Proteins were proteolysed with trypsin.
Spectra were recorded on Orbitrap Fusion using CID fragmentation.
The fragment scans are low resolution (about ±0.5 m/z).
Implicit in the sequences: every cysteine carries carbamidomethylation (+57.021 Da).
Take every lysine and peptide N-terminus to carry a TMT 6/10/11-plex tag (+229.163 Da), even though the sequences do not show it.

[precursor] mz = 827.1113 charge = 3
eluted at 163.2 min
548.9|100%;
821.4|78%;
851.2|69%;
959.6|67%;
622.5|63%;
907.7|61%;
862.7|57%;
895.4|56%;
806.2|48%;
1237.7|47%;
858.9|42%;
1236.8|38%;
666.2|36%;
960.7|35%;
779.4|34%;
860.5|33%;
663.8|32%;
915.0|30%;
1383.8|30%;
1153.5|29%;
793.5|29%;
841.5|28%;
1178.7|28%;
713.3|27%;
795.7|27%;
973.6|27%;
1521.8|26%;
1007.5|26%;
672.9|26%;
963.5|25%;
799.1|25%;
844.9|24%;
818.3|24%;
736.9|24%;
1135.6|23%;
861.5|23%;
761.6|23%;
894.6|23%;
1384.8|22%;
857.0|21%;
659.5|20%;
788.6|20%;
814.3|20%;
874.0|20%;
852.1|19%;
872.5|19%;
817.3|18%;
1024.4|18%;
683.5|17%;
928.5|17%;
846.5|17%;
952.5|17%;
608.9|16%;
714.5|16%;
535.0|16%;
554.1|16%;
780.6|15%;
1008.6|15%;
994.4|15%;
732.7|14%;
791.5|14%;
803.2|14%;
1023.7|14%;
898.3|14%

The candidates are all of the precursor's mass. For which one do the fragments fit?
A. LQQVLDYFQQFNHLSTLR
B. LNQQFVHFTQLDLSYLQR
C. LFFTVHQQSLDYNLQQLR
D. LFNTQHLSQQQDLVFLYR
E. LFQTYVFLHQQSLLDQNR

B (LNQQFVHFTQLDLSYLQR).

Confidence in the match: near certain
Interpreted peaks: 548.9: b7^2 | 622.5: b8^2 | 663.8: b9-H2O^2 | 666.2: y5 | 672.9: b9^2 | 713.3: b4 | 714.5: b4 isotope | 736.9: b10^2 | 779.4: y6 | 793.5: b11^2 | 821.4: precursor-H2O^3 | 851.2: b12^2 | 860.5: b5 | 861.5: b5 isotope | 894.6: y7 | 907.7: b13^2 | 959.6: b6 | 960.7: b6 isotope | 1007.5: y8 | 1008.6: y8 isotope | 1023.7: b15-H2O^2 | 1135.6: y9 | 1153.5: b17^2 | 1236.8: y10 | 1383.8: y11 | 1384.8: y11 isotope